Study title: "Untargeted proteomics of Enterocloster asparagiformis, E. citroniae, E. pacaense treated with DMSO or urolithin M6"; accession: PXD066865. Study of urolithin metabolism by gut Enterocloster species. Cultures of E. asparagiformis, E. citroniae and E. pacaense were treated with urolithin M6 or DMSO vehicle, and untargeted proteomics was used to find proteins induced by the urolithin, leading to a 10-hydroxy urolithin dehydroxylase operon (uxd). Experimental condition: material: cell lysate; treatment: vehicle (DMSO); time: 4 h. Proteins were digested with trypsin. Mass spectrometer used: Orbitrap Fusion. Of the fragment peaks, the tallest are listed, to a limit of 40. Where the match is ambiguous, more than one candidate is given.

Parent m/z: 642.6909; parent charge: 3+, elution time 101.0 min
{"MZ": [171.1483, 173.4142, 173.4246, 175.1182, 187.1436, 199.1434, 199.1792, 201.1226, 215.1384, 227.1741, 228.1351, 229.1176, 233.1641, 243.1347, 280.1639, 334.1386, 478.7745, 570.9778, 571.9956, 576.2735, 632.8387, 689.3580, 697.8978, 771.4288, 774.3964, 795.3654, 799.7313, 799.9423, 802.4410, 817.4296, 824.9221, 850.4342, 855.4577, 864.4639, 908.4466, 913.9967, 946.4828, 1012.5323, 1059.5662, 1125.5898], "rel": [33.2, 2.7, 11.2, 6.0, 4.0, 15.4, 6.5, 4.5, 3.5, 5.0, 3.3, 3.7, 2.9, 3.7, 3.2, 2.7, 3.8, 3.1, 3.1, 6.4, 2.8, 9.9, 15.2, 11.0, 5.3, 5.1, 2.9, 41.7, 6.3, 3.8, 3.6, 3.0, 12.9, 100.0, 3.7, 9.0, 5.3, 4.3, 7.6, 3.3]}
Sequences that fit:
#1 VVEGFLPVEHRIEFVR - 90%
Monoisotopic mass: 1925.0523 Da
Mass error: -0.8 ppm
Cleavages seen: 7 of 15
Protein: UDP-N-acetylmuramoylalanine--D-glutamate ligase (murD, A0AA41FBP1)
Protein's organism: Enterocloster citroniae
Measured neutral mass: 1925.051 Da
Residues whose order the peaks leave open: L6-E9, H10-V15
Ion assignments:
- 171.1483: a2
- 175.1182: y1
- 199.1434: b2
- 201.1226: int. VE-CO
- 215.1384: int. IE-CO
- 229.1176: int. VE
- 243.1347: int. IE
- 334.1386: int. EGF
- 478.7745: y7^2+
- 632.8387: y10-NH3^2+
- 697.8978: y11^2+
- 771.4288: y12^2+
- 799.9423: y13^2+
- 855.4577: y14-H2O^2+
- 864.4639: y14^2+
- 913.9967: y15^2+